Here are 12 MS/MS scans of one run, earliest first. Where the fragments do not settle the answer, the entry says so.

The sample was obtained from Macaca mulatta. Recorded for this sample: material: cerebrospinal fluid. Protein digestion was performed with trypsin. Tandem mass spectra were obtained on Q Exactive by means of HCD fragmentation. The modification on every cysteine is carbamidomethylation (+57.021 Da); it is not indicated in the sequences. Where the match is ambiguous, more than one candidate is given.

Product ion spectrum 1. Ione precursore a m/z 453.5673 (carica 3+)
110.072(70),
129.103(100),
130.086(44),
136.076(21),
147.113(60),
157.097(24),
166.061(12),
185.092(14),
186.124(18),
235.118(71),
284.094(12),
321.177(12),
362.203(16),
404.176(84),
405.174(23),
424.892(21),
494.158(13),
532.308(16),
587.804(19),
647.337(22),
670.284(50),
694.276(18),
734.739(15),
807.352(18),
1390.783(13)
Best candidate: unidentified

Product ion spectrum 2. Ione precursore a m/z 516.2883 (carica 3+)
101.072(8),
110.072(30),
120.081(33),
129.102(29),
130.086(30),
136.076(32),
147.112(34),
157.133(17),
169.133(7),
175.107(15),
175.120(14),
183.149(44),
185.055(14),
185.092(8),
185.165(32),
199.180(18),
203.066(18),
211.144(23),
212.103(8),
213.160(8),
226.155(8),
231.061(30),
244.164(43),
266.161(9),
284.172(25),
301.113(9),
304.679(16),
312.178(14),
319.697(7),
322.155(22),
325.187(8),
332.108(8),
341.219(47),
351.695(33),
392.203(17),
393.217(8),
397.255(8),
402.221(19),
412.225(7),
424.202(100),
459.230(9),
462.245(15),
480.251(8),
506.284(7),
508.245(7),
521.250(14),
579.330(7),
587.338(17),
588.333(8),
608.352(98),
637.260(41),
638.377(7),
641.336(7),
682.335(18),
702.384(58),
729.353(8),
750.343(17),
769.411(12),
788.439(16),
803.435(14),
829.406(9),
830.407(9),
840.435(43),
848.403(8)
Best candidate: LLNHYQAVPNLHK
Certainty: 0.95
Stretches of unproven order: L1-N3, H4-Y5, Q6-A7, P9-N10
Fragment ions: immonium Q (101.072); immonium H (110.072); y1-H2O (129.102); y1-NH3 (130.086); immonium Y (136.076); y1 (147.112); a2 (199.180); y2-H2O (266.161); y2 (284.172); y5++ (304.679); PNL internal (325.187); b3 (341.219); y3 (397.255); PNLH internal (462.245); y5 (608.352); b5 (641.336); b7 (840.435)

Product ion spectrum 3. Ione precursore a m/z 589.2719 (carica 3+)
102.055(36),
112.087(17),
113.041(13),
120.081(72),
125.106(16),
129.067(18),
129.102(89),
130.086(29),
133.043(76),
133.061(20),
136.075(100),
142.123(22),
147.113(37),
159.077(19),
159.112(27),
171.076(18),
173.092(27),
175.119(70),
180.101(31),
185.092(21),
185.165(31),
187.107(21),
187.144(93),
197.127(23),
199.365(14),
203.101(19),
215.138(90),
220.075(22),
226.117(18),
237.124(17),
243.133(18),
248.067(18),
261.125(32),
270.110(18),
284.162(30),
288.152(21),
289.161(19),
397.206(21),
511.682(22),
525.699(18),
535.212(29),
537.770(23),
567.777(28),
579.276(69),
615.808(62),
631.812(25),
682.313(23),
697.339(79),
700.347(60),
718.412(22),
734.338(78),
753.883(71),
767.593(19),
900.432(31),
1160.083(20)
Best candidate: unidentified

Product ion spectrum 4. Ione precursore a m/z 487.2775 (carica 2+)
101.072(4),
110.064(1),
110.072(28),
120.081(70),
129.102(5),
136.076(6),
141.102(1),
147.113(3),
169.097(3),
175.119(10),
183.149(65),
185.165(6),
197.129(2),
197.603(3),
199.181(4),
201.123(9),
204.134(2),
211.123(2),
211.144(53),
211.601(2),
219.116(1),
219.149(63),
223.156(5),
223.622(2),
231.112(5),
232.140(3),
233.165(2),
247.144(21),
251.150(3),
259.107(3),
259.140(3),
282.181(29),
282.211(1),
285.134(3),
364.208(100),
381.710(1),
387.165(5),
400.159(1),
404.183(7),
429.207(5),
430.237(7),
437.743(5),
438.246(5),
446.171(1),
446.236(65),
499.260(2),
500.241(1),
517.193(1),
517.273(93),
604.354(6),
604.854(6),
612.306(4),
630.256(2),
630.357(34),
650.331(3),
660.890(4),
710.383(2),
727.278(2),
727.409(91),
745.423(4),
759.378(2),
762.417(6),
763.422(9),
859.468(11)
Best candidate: VFPDLLNR
Certainty: 0.25
Alternatives: VFPLDLNR, 0.25
Fragment ions, assuming the first: immonium F (120.081); y1 (175.119); a2 (219.149); b2 (247.144); y6++ (364.208); y7++ (437.743); y7++ iso1 (438.246); y5 (630.357); y6-NH3 (710.383); y6 (727.409)

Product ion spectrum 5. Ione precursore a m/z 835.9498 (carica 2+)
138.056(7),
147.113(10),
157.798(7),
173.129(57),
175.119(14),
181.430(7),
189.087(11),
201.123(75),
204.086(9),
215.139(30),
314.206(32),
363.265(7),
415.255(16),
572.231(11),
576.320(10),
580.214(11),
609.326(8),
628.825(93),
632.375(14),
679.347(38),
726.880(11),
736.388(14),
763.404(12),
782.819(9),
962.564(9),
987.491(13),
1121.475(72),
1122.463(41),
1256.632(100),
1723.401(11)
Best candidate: TVLTPATSHMGSVTIR
Certainty: 0.90
Stretches of unproven order: T1-V2, P5-T7, S8-H9, G11-I15
Fragment ions: a2 (173.129); y1 (175.119); TS internal (189.087); b2 (201.123); LT internal (215.139); b3 (314.206); b4 (415.255); y12++ (628.825); y6 (632.375); y13++ (679.347); y14-H2O++ (726.880); y7 (763.404); y9 (987.491); y12 (1256.632)

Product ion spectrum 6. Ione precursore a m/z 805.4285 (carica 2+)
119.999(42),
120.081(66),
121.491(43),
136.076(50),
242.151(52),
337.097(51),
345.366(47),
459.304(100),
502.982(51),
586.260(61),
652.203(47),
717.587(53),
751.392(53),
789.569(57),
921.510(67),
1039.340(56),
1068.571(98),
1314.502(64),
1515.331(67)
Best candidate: AAVYHFFISDGVRK
Certainty: 0.90
Stretches of unproven order: A1-V3, Y4-H5, F7-D10, G11-K14
Fragment ions: immonium F (120.081); immonium Y (136.076); b3 (242.151); y4 (459.304); y8 (921.510); y9 (1068.571)

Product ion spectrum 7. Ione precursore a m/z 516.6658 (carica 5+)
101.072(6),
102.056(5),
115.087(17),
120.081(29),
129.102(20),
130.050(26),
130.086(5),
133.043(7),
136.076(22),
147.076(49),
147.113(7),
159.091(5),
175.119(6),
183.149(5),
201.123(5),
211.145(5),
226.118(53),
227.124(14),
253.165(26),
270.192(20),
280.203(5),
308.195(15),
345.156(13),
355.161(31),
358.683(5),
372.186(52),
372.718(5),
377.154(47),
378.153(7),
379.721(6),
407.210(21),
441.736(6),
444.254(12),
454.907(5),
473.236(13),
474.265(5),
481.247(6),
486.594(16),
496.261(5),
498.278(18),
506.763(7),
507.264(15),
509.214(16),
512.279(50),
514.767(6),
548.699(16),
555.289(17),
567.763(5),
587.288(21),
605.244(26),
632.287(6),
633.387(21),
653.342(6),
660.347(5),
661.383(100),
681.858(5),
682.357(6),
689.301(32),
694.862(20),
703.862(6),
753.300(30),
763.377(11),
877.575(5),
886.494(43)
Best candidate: RDHLHGPPLPQGTPPLLPM[Oxidation]SCSR
Certainty: 0.90
Stretches of unproven order: R1-G6, P8-L9, P10-G12, P14-L17, P18-M19, S20-S22
Fragment ions: immonium Q (101.072); immonium C(cam) (133.043); y1 (175.119); PPL internal (308.195); y6-CH4SO++ (345.156); b6++ (358.683); y6++ (377.154); b7++ (407.210); y4 (509.214); b9++ (512.279); y10-CH4SO++ (555.289); y10++ (587.288); b12++ (653.342); y6-CH4SO (689.301); b13-H2O++ (694.862); b13++ (703.862); y6 (753.300)

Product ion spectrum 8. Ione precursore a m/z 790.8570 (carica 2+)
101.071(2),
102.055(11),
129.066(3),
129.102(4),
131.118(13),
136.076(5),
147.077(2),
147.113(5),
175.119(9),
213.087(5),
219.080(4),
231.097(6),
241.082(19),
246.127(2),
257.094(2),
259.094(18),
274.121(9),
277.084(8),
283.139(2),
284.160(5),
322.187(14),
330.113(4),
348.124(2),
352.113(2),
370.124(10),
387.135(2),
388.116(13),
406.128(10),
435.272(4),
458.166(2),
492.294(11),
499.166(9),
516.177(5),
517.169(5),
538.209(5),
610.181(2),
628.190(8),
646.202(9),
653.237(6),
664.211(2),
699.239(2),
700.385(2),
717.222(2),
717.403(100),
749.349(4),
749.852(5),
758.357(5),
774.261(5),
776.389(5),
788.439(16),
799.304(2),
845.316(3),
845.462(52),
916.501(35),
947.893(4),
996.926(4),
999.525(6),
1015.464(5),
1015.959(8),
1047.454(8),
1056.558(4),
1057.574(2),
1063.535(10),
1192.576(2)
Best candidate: not identified

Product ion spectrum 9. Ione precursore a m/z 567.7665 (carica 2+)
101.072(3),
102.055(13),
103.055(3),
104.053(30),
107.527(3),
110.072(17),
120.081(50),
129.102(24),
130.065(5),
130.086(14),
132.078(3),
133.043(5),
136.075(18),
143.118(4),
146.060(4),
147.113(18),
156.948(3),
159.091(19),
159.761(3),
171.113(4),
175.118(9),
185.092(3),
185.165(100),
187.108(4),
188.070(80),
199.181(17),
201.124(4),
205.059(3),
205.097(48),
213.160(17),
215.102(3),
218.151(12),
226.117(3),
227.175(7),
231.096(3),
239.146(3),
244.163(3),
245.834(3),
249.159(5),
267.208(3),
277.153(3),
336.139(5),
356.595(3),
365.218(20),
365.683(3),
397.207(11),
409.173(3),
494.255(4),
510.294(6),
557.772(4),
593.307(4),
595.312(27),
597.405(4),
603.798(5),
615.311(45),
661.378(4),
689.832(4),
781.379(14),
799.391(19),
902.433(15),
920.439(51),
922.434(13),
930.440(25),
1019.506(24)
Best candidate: TRLEDPSMW
Certainty: 0.45
Fragment ions: immonium E (102.055); immonium M (104.053); immonium W (159.091); y1 (205.097); y2 (336.139); b5 (615.311); b7-H2O (781.379); b7 (799.391); b8 (930.440)

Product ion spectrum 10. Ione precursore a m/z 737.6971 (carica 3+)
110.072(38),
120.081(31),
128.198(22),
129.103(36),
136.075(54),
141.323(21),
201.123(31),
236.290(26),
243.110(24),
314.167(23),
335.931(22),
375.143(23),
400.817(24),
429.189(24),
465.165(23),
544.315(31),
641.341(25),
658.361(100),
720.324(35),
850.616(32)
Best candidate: none found

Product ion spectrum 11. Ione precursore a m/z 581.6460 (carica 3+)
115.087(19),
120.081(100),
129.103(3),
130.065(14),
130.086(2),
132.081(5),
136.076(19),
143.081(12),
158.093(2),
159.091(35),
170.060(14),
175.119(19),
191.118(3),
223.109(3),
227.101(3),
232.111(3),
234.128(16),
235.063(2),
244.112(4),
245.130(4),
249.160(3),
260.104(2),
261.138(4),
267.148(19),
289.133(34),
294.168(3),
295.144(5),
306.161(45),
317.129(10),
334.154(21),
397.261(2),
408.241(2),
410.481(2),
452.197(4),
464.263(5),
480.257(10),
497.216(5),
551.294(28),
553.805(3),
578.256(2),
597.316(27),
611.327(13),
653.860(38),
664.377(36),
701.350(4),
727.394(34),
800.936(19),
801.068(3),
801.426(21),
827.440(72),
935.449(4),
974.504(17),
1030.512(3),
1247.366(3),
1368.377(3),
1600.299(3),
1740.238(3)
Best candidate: AAFFLSYEELLQRR
Certainty: 0.90
From protein: Inter-alpha-trypsin inhibitor heavy chain 5 (ITIH5, F7A9P0)
Stretches of unproven order: Y7-R13
Fragment ions: a2 (115.087); immonium F (120.081); immonium Y (136.076); b2 (143.081); y1-NH3 (158.093); y1 (175.119); FF-CO internal (267.148); FF internal (295.144); y8++ (553.805); y9++ (597.316); y10++ (653.860); y11++ (727.394); y12++ (800.936); y13-H2O++ (827.440)
Probably co-isolated: WFYIASAFR (2+, m/z 580.80): b2 (334.154); y4 (480.257); b3 (497.216); y5 (551.294); y6 (664.377); y8 (974.504)

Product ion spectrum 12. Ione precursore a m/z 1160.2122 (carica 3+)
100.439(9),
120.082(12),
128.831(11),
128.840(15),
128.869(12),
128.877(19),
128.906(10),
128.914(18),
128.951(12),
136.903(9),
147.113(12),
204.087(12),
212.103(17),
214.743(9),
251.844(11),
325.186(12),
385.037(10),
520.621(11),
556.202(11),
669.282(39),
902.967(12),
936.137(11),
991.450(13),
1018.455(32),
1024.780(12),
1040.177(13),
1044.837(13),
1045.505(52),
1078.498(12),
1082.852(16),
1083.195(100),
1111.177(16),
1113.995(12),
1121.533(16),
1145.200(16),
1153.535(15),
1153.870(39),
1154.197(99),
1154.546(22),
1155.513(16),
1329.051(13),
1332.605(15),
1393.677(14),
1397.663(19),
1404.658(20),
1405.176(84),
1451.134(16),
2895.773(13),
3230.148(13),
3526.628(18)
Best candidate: unidentified